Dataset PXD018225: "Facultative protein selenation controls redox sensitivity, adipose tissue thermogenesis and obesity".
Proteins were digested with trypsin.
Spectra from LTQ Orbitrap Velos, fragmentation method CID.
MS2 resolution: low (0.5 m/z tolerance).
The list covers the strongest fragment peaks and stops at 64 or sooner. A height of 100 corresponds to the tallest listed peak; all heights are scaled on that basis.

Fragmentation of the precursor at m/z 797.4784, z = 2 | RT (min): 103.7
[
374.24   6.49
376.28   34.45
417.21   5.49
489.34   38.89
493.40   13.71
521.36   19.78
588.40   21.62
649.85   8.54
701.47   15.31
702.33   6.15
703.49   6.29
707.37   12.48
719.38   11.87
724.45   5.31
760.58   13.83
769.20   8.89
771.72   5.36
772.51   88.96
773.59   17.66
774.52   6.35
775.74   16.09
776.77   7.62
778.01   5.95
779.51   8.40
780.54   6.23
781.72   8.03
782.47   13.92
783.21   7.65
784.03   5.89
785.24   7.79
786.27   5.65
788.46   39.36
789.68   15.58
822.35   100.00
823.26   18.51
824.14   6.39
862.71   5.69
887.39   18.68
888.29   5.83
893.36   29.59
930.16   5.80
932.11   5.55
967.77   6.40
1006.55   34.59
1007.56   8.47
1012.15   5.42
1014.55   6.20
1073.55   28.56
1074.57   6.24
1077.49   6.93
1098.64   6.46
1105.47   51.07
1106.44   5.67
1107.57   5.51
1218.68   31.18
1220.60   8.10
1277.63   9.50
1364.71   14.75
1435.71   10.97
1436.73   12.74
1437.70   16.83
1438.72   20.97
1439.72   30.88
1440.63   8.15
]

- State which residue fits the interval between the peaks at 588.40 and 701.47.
  It works out to 113.07, which fits leucine or isoleucine (L/I) (residue mass 113.08).

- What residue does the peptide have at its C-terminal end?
  Lysine (K)

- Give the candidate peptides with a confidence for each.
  {"[+229.1629]-SGFWDALVLK[+229.1629]": "99%"}

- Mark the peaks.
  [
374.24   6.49 b2
376.28   34.45 y1
417.21   5.49 unknown
489.34   38.89 y2
493.40   13.71 a3
521.36   19.78 b3
588.40   21.62 y3
649.85   8.54 unknown
701.47   15.31 y4
702.33   6.15 y4 M+1
703.49   6.29 unknown
707.37   12.48 b4
719.38   11.87 unknown
724.45   5.31 unknown
760.58   13.83 unknown
769.20   8.89 unknown
771.72   5.36 unknown
772.51   88.96 y5
773.59   17.66 y5 M+1
774.52   6.35 unknown
775.74   16.09 unknown
776.77   7.62 unknown
778.01   5.95 unknown
779.51   8.40 unknown
780.54   6.23 unknown
781.72   8.03 unknown
782.47   13.92 unknown
783.21   7.65 unknown
784.03   5.89 unknown
785.24   7.79 unknown
786.27   5.65 unknown
788.46   39.36 precursor-H2O(2+)
789.68   15.58 unknown
822.35   100.00 b5
823.26   18.51 b5 M+1
824.14   6.39 unknown
862.71   5.69 unknown
887.39   18.68 y6
888.29   5.83 y6 M+1
893.36   29.59 b6
930.16   5.80 unknown
932.11   5.55 unknown
967.77   6.40 unknown
1006.55   34.59 b7
1007.56   8.47 b7 M+1
1012.15   5.42 unknown
1014.55   6.20 unknown
1073.55   28.56 y7
1074.57   6.24 y7 M+1
1077.49   6.93 a8
1098.64   6.46 unknown
1105.47   51.07 b8
1106.44   5.67 b8 M+1
1107.57   5.51 unknown
1218.68   31.18 b9
1220.60   8.10 y8
1277.63   9.50 y9
1364.71   14.75 unknown
1435.71   10.97 unknown
1436.73   12.74 unknown
1437.70   16.83 unknown
1438.72   20.97 unknown
1439.72   30.88 unknown
1440.63   8.15 unknown
]

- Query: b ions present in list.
  b2, b3, b4, b5, b6, b7, b8 and b9.

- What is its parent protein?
  Testis development-related protein (Tdrp, Q8C5P7), residues 82 to 91.

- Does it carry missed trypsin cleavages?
  None were missed.

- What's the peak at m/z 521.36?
  That peak, m/z 521.36, is b3: the first 3 residues (SGF), charge 1+.